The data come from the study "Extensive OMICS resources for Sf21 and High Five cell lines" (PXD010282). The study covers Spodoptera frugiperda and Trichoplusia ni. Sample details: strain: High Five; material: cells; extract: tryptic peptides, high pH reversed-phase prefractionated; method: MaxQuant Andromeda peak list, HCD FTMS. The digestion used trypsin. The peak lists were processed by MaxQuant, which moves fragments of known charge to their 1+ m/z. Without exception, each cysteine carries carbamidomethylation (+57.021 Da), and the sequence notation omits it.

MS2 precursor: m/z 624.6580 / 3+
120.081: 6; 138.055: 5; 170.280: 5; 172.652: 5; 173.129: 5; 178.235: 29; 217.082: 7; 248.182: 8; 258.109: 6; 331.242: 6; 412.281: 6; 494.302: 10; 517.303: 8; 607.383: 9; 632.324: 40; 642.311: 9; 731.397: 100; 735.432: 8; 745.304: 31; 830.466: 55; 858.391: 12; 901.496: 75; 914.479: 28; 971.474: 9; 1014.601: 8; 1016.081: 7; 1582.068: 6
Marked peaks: y6 = 731.40, y8 = 901.50, y7 = 830.47, y5 = 632.32, b7 = 745.30, b8 = 858.39, b9 = 971.47, y4 = 517.30, y9 = 1014.60, b2 = 217.08, int. EQ = 258.11
Rank 1: SEGNVEELLAVVDEQLK
P(correct): 99%
PTMs: none; Elemental formula: C80H134N20O31; Monoisotopic mass: 1870.9524 Da; Bond coverage: 8 of 16; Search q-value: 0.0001; From protein: PHD finger protein 12 (LOC113503121, A0A7E5WKU5); Position in protein: 494-510; Taxon: Trichoplusia ni; Observed mass: 1870.952 Da; Order not fixed by the main ion series: S1-E2, G3-E7, E14-K17